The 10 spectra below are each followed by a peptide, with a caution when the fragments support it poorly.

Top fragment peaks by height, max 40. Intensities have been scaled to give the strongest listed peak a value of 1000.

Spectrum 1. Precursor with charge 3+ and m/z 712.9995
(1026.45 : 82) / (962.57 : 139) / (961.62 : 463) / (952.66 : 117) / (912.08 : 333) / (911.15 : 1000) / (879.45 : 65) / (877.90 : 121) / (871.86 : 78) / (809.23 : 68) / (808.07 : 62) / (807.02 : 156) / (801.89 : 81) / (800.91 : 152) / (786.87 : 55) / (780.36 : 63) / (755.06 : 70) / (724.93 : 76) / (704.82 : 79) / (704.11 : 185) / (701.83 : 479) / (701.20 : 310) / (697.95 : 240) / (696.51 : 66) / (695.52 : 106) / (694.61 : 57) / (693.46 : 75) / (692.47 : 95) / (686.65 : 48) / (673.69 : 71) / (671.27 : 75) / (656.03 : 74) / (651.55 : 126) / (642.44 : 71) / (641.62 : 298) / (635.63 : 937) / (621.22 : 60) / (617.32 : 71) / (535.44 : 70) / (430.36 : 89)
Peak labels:
  755.06 y13++
  911.15 y16++
  961.62 y17++
  952.66 y17-H2O++
  641.62 y11++ or y17+++
Ranked matches:
1. TNTPTNLNPDKYC[Carbamidomethyl]DALGDK: moderate

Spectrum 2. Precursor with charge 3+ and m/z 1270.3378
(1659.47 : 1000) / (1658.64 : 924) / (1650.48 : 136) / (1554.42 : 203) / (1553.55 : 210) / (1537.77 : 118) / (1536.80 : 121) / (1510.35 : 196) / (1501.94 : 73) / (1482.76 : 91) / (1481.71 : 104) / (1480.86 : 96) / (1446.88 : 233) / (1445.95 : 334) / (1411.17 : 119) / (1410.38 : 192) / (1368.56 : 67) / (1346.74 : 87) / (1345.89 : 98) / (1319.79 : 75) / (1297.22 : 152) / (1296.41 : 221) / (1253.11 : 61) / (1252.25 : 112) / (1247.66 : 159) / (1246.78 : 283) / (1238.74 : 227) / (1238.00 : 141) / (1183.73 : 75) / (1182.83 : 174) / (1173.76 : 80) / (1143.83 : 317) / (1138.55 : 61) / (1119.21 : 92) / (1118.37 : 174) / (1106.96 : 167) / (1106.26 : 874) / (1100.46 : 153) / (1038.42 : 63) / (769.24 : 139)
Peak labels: none made
Ranked matches: not identified

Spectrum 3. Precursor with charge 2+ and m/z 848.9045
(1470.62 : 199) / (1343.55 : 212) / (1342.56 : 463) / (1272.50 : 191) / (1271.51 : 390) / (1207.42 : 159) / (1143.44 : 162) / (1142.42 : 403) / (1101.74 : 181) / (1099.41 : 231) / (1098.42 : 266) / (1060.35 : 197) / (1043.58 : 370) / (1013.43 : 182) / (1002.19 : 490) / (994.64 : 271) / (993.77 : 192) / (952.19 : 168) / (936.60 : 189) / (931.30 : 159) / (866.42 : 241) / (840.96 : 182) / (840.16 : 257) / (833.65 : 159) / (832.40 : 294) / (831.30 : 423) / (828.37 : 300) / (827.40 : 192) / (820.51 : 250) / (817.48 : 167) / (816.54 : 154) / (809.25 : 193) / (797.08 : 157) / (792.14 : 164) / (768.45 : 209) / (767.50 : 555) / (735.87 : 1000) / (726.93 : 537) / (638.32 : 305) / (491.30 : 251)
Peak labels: none made
Ranked matches: not identified

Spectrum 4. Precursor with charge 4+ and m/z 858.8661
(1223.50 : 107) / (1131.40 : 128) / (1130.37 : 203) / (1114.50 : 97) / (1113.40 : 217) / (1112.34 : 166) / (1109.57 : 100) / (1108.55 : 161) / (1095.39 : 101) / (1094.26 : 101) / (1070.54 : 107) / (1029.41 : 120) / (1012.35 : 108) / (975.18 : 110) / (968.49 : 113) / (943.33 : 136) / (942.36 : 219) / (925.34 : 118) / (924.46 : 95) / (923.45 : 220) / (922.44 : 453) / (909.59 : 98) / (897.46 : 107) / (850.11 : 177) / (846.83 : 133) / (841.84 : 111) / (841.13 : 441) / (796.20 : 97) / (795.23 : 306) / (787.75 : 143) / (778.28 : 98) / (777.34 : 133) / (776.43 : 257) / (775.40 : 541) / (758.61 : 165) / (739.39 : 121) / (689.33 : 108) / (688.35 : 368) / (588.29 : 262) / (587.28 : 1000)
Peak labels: none made
Ranked matches: no reliable match

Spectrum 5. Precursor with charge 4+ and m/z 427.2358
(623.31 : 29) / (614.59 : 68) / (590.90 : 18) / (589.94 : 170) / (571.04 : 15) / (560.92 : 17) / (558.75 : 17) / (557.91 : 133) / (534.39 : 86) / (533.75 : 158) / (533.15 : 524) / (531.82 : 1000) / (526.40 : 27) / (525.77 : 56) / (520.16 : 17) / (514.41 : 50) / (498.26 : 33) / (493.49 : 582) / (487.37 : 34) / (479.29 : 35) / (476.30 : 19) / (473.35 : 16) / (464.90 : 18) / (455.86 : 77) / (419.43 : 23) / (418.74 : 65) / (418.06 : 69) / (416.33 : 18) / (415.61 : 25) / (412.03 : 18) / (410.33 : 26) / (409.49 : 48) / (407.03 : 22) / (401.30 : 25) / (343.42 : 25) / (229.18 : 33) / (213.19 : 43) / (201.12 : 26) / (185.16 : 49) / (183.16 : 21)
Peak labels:
  514.41 y9++
  557.91 y10++
  493.49 y13+++
  531.82 y14+++
  229.18 b2
  479.29 b4
  201.12 a2
Ranked matches:
1. LDLHISVDKPDLQGR: high

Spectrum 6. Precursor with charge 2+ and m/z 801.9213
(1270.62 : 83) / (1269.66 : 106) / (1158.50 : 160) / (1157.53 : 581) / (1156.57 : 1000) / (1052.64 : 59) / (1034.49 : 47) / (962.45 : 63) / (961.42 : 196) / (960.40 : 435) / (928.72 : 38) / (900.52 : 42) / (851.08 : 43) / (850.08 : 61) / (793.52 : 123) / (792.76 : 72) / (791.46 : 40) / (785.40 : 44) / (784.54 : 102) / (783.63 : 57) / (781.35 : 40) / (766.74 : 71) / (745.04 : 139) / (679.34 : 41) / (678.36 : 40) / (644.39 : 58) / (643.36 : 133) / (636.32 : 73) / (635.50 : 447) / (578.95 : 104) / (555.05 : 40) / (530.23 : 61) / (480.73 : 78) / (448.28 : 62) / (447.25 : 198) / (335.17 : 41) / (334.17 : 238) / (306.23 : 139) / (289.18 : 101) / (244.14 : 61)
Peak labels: none made
Ranked matches: unknown

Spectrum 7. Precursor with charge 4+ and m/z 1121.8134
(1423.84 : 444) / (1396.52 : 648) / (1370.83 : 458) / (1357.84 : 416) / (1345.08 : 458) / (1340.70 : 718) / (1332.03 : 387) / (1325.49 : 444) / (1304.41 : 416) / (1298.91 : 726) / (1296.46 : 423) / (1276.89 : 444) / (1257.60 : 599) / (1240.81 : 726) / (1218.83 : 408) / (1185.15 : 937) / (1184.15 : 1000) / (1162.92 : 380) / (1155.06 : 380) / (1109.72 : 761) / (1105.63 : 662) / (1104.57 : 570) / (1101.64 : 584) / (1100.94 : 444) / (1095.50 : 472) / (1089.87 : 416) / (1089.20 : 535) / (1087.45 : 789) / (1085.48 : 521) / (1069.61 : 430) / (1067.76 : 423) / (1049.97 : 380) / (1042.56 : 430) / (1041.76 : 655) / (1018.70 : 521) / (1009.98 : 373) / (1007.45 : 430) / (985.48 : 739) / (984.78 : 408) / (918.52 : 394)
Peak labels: none made
Ranked matches: not identified

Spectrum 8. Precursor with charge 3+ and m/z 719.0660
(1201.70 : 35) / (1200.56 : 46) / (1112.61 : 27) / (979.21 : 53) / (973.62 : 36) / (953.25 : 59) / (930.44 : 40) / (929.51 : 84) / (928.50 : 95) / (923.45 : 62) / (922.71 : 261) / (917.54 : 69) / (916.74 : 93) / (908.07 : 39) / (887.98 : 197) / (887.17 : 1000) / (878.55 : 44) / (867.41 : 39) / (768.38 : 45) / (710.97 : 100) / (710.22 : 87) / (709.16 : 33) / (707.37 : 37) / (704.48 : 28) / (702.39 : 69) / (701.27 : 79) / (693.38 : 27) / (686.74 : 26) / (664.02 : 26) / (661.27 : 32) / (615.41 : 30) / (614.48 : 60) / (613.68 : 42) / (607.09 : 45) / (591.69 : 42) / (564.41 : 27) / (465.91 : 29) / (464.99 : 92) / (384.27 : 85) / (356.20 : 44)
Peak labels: none made
Ranked matches: none found

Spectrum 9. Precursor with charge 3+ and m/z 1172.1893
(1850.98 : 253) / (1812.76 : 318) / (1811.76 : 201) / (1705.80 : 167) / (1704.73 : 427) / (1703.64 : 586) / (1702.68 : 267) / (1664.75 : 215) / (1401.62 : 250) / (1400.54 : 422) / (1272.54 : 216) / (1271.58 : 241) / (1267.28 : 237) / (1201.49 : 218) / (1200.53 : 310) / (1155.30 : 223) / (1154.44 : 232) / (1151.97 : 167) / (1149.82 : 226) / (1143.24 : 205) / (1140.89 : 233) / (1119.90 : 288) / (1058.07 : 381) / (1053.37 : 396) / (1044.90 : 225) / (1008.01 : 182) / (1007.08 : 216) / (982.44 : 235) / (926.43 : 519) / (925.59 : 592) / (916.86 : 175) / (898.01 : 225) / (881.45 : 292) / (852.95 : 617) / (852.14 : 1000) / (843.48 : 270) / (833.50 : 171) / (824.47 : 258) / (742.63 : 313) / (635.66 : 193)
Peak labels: none made
Ranked matches: unassigned

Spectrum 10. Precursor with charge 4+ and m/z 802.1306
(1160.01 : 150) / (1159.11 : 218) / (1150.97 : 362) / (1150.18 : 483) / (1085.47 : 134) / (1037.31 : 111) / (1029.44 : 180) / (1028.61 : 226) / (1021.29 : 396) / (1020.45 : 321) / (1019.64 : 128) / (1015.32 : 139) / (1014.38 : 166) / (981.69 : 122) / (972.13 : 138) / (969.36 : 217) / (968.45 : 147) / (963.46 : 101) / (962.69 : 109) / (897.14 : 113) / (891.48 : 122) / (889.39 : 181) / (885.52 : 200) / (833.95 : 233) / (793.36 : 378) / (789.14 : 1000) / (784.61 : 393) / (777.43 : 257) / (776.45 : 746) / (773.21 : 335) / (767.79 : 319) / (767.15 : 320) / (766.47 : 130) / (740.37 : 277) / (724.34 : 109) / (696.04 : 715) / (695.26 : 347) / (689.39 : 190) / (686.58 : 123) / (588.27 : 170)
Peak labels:
  588.27 y6
  689.39 y7
  776.45 y8
  889.39 y9
  981.69 y18++
  1037.31 b18++
  1159.11 b20++
  773.21 b20+++
  1028.61 b18-H2O++
  1085.47 b19-H2O++
  1150.18 b20-H2O++
  777.43 y8 isotope
Ranked matches:
1. ETDNMESDANHNKLTEMINELSTALTGVK: high

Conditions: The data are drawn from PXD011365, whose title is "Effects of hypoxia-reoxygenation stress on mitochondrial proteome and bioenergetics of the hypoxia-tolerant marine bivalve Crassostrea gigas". The sample was prepared from Magallana gigas. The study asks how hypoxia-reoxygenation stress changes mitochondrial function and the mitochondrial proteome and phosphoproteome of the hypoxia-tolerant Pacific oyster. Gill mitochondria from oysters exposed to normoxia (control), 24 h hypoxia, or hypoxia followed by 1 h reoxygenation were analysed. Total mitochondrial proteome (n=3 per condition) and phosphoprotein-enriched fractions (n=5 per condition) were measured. The protease used was trypsin. Expect fragment mass errors of up to 0.5 m/z.